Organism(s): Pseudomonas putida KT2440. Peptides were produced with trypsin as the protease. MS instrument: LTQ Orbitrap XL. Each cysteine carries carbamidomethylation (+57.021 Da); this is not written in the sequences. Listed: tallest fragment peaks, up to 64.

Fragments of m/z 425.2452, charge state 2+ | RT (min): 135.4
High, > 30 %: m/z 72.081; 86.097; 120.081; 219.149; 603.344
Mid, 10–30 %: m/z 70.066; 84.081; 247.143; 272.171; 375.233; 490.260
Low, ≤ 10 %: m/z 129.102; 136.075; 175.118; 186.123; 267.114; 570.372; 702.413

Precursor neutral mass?
Computed: 848.476 Da. Method: (m/z − 1.00728) × 2.

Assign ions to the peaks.
175.118: y1 +R | 375.233: y3 +SL | 490.260: y4 +D | 603.344: y5 +L | 702.413: y6 +V | 247.143: b2 +FV | 219.149: a2 | 72.081: V immonium | 86.097: L/I immonium | 120.081: F immonium

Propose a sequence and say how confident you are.
FVLDSLR (99%)